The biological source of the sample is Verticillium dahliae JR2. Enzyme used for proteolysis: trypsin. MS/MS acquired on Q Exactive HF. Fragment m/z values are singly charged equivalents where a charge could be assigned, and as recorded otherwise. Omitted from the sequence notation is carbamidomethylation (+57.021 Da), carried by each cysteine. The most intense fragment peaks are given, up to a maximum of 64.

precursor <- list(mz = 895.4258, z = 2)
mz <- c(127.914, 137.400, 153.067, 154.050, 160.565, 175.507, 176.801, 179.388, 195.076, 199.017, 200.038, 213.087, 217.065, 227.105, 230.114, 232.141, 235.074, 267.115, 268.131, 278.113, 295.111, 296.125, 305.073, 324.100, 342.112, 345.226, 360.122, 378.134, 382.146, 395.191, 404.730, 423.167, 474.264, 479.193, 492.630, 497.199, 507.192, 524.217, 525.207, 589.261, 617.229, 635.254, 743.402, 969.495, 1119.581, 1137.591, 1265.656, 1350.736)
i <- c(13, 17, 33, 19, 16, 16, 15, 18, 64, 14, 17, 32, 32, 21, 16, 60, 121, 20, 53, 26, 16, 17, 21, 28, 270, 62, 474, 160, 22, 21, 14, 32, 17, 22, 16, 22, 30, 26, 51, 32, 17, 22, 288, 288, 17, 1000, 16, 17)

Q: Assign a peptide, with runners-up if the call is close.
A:
* [Acetyl]-TSM[Oxidation]FQPAPEPATELGR - firm, 99%

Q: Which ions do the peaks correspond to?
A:
232.14	y2
345.23	y3
474.26	y4
743.40	y7
969.50	y9
1137.59	y11
1265.66	y12
378.13	b3
525.21	b4
1119.58	y11-H2O
213.09	b2-H2O
360.12	b3-H2O
507.19	b4-H2O
589.26	b5-CH4SO
635.25	b5-H2O
217.07	internal SM[Oxidation]-H2O
227.11	internal PE
235.07	internal SM[Oxidation]
267.12	internal M[Oxidation]F-CO
295.11	internal M[Oxidation]F
382.15	internal SM[Oxidation]F
395.19	internal PAPE

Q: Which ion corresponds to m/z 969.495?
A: m/z 969.495 is identified as y9, representing the last 9 residues (PEPATELGR), charge 1+.

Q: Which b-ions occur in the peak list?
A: b3 and b4.

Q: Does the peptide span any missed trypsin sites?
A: None.

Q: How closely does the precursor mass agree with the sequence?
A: We calculate m/z 895.4249, so the error is +1.0 ppm.